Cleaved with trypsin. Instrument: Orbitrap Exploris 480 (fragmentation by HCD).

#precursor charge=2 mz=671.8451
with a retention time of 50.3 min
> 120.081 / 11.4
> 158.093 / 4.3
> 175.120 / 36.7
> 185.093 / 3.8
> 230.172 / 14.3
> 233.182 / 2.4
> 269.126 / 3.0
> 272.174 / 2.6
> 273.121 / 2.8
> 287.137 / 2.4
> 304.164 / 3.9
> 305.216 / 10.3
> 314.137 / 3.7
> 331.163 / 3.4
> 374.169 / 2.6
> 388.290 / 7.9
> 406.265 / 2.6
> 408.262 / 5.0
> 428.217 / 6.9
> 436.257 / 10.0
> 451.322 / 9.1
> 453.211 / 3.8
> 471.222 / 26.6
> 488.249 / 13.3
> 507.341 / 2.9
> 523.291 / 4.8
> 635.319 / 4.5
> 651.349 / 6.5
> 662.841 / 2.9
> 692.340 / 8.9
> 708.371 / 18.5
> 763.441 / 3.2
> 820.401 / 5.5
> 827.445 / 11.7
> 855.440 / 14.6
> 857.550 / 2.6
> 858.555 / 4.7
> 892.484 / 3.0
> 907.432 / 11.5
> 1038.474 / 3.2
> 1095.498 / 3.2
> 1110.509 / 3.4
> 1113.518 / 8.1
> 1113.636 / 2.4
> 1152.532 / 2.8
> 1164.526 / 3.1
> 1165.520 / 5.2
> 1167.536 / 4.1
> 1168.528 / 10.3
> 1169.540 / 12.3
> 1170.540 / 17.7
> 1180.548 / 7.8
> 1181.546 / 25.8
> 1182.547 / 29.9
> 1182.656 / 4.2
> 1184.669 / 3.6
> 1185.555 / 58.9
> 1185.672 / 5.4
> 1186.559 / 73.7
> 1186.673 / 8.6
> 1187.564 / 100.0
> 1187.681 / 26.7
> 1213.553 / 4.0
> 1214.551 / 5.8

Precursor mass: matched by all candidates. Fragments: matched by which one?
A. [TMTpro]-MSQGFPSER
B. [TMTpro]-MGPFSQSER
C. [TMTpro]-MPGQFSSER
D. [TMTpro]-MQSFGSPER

Pick A, [TMTpro]-MSQGFPSER.

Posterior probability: 99%
Interpreted peaks: y1 (175.120) | y2 (304.164) | y4 (488.249) | y5 (635.319) | y6 (692.340) | y7 (820.401) | y8 (907.432) | b1 (436.257) | b2 (523.291) | b3 (651.349) | b4 (708.371) | b5 (855.440) | y1-17 (158.093) | y2-17 (287.137) | y3-17 (374.169) | y4-17 (471.222) | a1 (408.262) | a5 (827.445) | prec-18^2+ (662.841) | int. SQG (273.121) | int. PSE (314.137) | immonium F (120.081) | whole tag (305.216)